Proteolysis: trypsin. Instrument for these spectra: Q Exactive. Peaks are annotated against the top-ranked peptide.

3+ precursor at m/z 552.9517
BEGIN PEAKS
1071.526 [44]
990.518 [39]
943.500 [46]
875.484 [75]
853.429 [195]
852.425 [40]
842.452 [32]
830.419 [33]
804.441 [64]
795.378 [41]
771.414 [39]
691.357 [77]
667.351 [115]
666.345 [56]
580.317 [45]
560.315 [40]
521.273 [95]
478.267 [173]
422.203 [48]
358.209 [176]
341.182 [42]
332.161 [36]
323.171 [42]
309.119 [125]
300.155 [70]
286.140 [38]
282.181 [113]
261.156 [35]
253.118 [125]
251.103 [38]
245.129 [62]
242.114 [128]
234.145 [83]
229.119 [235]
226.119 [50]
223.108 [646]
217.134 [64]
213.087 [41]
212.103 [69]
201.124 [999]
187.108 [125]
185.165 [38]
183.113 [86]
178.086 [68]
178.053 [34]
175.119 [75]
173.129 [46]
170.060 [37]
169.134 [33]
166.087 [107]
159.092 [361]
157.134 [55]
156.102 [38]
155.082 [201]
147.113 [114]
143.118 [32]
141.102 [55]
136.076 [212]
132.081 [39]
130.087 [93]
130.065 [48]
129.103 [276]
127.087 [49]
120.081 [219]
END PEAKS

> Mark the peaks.
- 120.081: imm F
- 129.103: y1-H2O
- 130.087: y1-NH3
- 136.076: imm Y
- 147.113: y1
- 201.124: a2
- 229.119: b2
- 242.114: internal PGS
- 261.156: y2
- 332.161: internal SPF
- 341.182: y3-NH3
- 358.209: y3
- 521.273: y4
- 666.345: y12^2
- 771.414: y6
- 842.452: y7
- 943.500: y8

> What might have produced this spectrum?
DIPGSPFTAHIYPNK
ID confidence: 0.99
Close rivals: none found

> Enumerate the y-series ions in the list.
y1, y2, y3, y4, y6, y7, y8 and y12.